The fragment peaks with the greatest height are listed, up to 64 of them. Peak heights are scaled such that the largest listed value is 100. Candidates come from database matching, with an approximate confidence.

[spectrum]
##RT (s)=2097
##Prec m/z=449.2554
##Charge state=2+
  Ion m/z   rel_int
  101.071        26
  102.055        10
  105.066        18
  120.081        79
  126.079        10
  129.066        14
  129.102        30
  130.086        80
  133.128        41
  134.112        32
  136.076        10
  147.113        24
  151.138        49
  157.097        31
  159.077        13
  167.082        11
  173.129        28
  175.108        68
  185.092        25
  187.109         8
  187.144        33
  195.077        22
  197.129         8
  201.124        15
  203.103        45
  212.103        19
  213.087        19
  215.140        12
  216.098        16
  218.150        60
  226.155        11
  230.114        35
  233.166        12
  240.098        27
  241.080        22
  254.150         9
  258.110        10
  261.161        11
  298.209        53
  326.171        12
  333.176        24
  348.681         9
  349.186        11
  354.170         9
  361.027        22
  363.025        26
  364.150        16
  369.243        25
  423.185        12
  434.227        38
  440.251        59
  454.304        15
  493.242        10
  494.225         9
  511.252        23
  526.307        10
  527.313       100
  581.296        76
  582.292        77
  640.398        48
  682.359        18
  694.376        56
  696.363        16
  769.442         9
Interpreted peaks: a(1) = 101.071; immonium E = 102.055; immonium F = 120.081; y(1)-H2O = 133.128; y(1)-NH3 = 134.112; y(1) = 151.138; a(2) = 230.114; b(2)-H2O = 240.098; b(2)-NH3 = 241.080; b(2) = 258.110; y(2) = 298.209; b(3)-NH3 = 354.170; y(3) = 369.243; prec-H2O^2 = 440.251; b(5)-H2O = 511.252; y(5) = 527.313; b(6)-H2O = 582.292; y(6) = 640.398; y(7) = 769.442
Ranked matches:
#1 QEISAAFK[+4.0251], near certain, 99%
Monoisotopic mass: 896.4905 Da; Mass error: +6.4 ppm; Intensity explained: 41%; Neutral mass: 896.496 Da

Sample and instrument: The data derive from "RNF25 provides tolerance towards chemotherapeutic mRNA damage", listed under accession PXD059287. Sample origin: Homo sapiens. The study asks how cells tolerate RNA damage caused by the chemotherapeutic nucleoside analogue azacytidine, and identifies RNF25 as a resistance factor and GCN1/GCN2 as mediators of the integrated stress response. Triple-SILAC-labelled HAP1 cells of different genotypes (control AAVS, RNF25, GCN1 or GCN2 knockout) were treated with cytidine or azacytidine for 4 hours. Labels were pooled, and ubiquitylome (diGly) and phosphoproteome enrichments were analysed. Recorded for this sample: strain: HAP1; material: cells; dose: 5 µM; time: 4 hours; extract: diGly (ubiquitin remnant) peptide enrichment. Enzymatic digestion was performed using trypsin. Precursors were fragmented using HCD; instrument: Q Exactive Plus.